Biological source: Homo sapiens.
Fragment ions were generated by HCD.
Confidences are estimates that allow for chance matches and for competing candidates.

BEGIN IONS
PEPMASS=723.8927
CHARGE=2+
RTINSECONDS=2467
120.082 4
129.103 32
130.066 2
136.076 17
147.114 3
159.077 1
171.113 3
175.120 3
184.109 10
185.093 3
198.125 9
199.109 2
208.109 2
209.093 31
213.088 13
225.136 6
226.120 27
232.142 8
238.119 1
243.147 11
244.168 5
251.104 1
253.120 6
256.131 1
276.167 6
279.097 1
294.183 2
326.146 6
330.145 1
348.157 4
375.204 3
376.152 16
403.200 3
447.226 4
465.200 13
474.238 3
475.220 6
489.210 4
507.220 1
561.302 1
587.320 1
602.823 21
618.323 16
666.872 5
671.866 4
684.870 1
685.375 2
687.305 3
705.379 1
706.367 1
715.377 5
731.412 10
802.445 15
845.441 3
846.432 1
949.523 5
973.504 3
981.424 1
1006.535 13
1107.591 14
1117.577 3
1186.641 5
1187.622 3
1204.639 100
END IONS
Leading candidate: NKPTGFALGSIEGR
Confidence: 99%
PTMs: none | Formula: C63H103N19O20 | Calculated monoisotopic mass: 1445.7627 Da | Matched intensity: 55% | Backbone bonds with an ion: 11 of 13 | Protein's organism: Homo sapiens | Neutral mass: 1445.771 Da | Stretches of unproven order: S10-E12
Peak annotations: y1 175.120, y2 232.142, y5 561.302, y6 618.323, y7 731.412, y8 802.445, y9 949.523, y10 1006.535, y11 1107.591, y12 1204.639, y12++ 602.823, y13++ 666.872, b2 243.147, y12-NH3 1187.622, b2-H2O 225.136, b2-NH3 226.120, prec-NH3++ 715.377, internal-TG 159.077, internal-LG 171.113, internal-PT 199.109, internal-PTG-H2O 238.119, internal-PTG 256.131, internal-PTGF 403.200, internal-PTGFA 474.238, internal-PTGFAL 587.320, immonium F 120.082